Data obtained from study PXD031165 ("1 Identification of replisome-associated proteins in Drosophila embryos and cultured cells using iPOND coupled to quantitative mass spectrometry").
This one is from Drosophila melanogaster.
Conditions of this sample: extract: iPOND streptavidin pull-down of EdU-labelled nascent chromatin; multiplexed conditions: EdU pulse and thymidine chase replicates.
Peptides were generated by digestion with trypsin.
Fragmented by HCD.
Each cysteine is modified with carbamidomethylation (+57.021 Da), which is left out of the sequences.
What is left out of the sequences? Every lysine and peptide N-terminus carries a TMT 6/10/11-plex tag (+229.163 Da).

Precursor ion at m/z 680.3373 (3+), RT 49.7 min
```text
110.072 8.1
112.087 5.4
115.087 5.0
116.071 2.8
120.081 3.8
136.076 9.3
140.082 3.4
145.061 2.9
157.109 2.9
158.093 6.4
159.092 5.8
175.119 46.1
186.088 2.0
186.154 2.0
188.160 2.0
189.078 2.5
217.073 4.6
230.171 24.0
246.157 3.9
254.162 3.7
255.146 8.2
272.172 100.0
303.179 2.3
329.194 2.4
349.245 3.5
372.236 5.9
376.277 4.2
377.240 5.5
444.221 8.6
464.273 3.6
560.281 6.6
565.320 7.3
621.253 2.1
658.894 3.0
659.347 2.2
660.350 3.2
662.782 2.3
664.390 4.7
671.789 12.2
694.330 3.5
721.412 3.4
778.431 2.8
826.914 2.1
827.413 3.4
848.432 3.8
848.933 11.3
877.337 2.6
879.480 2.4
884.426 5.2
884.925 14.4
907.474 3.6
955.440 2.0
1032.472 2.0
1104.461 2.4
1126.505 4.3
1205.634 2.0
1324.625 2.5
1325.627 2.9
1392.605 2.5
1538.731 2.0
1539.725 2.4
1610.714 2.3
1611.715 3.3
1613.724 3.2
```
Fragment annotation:
- y1, 175.119
- y2, 272.172
- b1, 377.240
- b2, 464.273
- b3, 565.320
- b4, 664.390
- b5, 721.412
- b6, 778.431
- b7, 907.474
- b12, 1324.625
- b15++, 826.914
- b16++, 884.426
- y1-H2O, 157.109
- y1-NH3, 158.093
- y2-H2O, 254.162
- y2-NH3, 255.146
- a1, 349.245
- a7, 879.480
- int SG, 145.061
- int TAR, 329.194
- int DTAR, 444.221
- imm(R-NH3), 112.087
- imm(F), 120.081
- cleaved tag, 230.171
- b15++ iso1, 827.413
- b12 iso1, 1325.627
Candidates:
#1 FSTVGGESGSADTARDPR (very high, 99%)
Modifications: only the fixed ones; Formula: C81[13C]4H136N25[15N]O32; Monoisotopic mass: 2037.9919 Da; Backbone bonds with an ion: 11 of 17; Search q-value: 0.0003; Protein: Catalase (Cat, P17336); Residues: 111-128; Protein's organism: Drosophila melanogaster; Order not shown by the fragments: S8-D12, T13-R15